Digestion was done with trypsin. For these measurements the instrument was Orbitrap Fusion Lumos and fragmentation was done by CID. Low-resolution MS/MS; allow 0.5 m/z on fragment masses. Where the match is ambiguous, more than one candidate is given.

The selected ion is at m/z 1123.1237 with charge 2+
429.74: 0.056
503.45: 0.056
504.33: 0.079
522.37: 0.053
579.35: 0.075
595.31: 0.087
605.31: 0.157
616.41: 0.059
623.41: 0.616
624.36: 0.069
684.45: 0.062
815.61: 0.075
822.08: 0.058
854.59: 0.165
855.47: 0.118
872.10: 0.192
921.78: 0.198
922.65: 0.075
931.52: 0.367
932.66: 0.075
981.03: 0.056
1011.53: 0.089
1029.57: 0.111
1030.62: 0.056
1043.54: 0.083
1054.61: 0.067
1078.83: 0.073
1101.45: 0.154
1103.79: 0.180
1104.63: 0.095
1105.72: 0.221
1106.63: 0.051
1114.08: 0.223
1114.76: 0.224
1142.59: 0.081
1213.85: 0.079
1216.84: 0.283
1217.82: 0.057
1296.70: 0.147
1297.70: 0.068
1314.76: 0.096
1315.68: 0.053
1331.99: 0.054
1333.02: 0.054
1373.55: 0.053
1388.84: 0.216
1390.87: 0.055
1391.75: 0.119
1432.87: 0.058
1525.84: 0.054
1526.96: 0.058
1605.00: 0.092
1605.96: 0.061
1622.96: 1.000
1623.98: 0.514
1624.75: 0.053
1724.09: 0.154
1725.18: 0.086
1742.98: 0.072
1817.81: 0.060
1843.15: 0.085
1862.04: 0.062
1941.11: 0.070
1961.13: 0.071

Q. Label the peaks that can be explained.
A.
y5: 503.45
b5-H2O: 504.33
b5: 522.37
a6: 595.31
b6-H2O: 605.31
y6: 616.41
b6: 623.41
b6 iso1: 624.36
b16 2+: 815.61
b17 2+: 872.10
b18 2+: 921.78
b10-H2O: 1011.53
b10: 1029.57
b10 iso1: 1030.62
y11: 1103.79
y11 iso1: 1104.63
p-H2O 2+: 1114.08
b11: 1142.59
b12: 1213.85
y12: 1216.84
y12 iso1: 1217.82
b13-H2O: 1296.70
b13-H2O iso1: 1297.70
b13: 1314.76
b13 iso1: 1315.68
y14: 1388.84
y15: 1525.84
y15 iso1: 1526.96
y16-H2O: 1605.00
y16: 1622.96
y16 iso1: 1623.98
y17: 1724.09
y17 iso1: 1725.18
b17: 1742.98
b19: 1941.11

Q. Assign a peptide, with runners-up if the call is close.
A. TGIIHTPHGDIATPAFIVVGTK
Estimated confidence: 99%

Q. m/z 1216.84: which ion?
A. m/z 1216.84 represents y12, namely the last 12 residues (IATPAFIVVGTK), charge 1+.

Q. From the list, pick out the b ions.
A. b5, b6, b10, b11, b12, b13, b16, b17, b18 and b19.

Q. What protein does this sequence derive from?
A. Queuine tRNA-ribosyltransferase (tgt, U1F3M0), residues 18 to 39.